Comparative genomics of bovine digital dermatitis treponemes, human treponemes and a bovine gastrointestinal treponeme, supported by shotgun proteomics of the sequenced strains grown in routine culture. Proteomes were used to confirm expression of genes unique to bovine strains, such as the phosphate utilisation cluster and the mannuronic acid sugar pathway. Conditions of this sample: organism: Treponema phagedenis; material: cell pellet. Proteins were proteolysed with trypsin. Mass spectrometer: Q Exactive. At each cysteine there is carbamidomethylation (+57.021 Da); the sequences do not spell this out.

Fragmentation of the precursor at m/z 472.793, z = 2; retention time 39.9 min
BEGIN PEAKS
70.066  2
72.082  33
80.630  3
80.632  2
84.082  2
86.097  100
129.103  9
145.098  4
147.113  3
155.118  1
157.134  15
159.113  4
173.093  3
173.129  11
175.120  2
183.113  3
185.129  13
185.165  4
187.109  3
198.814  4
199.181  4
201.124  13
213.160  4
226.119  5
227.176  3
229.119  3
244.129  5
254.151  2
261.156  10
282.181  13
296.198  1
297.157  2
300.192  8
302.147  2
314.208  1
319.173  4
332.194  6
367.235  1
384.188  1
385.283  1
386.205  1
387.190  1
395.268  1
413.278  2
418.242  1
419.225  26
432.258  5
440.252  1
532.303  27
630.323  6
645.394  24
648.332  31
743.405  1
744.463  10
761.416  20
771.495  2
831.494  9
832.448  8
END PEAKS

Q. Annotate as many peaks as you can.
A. 72.082: immonium V | 84.082: immonium K-NH3 | 86.097: immonium L/I | 129.103: y1-H2O | 147.113: y1 | 159.113: int(SV-CO) | 173.129: a2 | 183.113: b2-H2O | 185.165: int(VL-CO) | 187.109: int(SV) | 199.181: int(LI-CO) | 201.124: b2 | 213.160: int(VL) | 227.176: int(LI) | 244.129: y2-NH3 | 261.156: y2 | 282.181: b3-H2O | 296.198: int(LIS-H2O) | 300.192: b3 | 314.208: int(LIS) | 332.194: y3 | 385.283: a4 | 386.205: int(ISAN) | 395.268: b4-H2O | 413.278: b4 | 419.225: y4 | 645.394: y6 | 744.463: y7 | 831.494: y8

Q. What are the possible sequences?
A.
1. LSVLISANK 99%
Another precursor seems to contribute: LAIDTISGR [z=2] - 175.120: y1 | 185.129: b2 | 319.173: y3 | 432.258: y4 | 648.332: y6 | 761.416: y7 | 832.448: y8